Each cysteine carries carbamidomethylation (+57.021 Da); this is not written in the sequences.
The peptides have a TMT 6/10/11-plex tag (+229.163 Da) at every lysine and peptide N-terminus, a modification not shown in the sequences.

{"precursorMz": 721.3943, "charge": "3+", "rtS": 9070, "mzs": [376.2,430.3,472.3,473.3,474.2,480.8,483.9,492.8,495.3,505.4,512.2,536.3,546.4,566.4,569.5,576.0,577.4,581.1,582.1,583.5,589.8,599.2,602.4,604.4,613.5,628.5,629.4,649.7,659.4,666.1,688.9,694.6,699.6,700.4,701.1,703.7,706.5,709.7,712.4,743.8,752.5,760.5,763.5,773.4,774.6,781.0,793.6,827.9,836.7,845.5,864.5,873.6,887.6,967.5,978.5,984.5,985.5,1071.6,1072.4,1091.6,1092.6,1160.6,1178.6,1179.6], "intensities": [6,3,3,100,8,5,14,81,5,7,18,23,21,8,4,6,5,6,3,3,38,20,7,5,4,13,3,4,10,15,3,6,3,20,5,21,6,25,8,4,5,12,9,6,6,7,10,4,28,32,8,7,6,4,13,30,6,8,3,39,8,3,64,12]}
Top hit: SIFWTNLSPNGGGEPK (0.99)
Chemical formula: C93[13C]8H154N22[15N]2O28
Theoretical neutral mass: 2161.1573 Da
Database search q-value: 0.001
Source protein: Superoxide dismutase [Mn], mitochondrial (SOD2, P04179)
Protein's organism: Homo sapiens
Observed mass: 2161.161 Da
Marked peaks: y1 376.2, b2 430.3, y2 473.3, y2 M+1 474.2, y8-H2O(2+) 483.9, y8(2+) 492.8, y9(2+) 536.3, b7(2+) 546.4, b3 577.4, b8(2+) 589.8, y3 602.4, y4 659.4, y12(2+) 700.4, b12(2+) 752.5, b4 763.5, y6 773.4, b13(2+) 781.0, y13(2+) 793.6, b14-H2O(2+) 836.7, b14(2+) 845.5, b5 864.5, y7 887.6, y8-NH3 967.5, b6 978.5, y8 984.5, y8 M+1 985.5, y9 1071.6, y9 M+1 1072.4, b7 1091.6, b7 M+1 1092.6, b8 1178.6, b8 M+1 1179.6

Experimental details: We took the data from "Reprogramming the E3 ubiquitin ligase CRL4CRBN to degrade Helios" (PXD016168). Origin (species): Homo sapiens. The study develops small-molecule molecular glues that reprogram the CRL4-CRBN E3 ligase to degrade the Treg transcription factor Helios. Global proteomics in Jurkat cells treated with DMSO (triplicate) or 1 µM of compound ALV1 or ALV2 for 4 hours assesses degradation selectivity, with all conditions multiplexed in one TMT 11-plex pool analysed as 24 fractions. The sample: run type: fraction series; strain: Jurkat; material: cells; health: T-cell acute lymphoblastic leukemia cell line; time: 4 hours; tmt channels: vehicle (DMSO) x3, ALV1 1 µM, ALV2 1 µM; fraction: 3. The digestion used trypsin. MS/MS on Orbitrap Fusion Lumos, fragmentation by CID. Fragment masses are of low resolution, good to about 0.5 m/z.